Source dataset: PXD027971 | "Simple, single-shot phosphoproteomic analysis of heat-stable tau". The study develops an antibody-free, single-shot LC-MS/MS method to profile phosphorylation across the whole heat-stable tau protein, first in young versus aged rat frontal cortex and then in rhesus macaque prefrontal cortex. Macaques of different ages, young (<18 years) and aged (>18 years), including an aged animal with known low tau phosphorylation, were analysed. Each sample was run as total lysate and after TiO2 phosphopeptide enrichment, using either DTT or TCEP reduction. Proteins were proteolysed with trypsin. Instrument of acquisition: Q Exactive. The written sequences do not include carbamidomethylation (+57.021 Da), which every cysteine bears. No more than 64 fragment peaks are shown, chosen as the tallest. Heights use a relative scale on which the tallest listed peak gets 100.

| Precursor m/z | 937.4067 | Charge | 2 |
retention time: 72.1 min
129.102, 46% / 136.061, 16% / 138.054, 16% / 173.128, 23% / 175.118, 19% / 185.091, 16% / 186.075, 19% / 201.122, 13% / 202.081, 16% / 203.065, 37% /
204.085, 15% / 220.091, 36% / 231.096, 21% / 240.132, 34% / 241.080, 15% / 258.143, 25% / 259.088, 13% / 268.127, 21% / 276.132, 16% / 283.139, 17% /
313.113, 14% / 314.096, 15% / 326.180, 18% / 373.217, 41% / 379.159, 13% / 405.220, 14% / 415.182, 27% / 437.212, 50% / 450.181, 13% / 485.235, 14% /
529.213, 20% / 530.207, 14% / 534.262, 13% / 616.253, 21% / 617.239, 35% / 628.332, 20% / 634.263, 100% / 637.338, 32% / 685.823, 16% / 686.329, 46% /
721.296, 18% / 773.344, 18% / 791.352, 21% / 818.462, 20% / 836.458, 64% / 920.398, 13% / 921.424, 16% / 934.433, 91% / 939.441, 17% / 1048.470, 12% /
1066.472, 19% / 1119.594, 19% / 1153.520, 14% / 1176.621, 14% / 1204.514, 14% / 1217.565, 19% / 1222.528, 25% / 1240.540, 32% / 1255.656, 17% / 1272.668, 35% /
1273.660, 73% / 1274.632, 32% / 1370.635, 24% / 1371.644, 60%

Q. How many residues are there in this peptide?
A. Its length is 17 residues.

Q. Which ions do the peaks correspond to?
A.
y(2) 220.091
y(4) 450.181
y(6) 634.263
y(7) 721.296
b(2) 258.143
b(7) 791.352
b(9) 1066.472
b(10) 1153.520
b(11) 1240.540
y(2)-H2O 202.081
y(2)-NH3 203.065
y(6)-H2O 616.253
y(6)-NH3 617.239
b(2)-H2O 240.132
b(7)-H2O 773.344
b(8)-H2O 920.398
b(9)-H2O 1048.470
b(11)-H2O 1222.528
internal PSTE 415.182

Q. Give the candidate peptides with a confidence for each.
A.
  EKFEAGEFQSSPSTENS: 0.99

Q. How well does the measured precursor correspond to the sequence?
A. With a calculated m/z of 937.4080, the error comes to -1.3 ppm.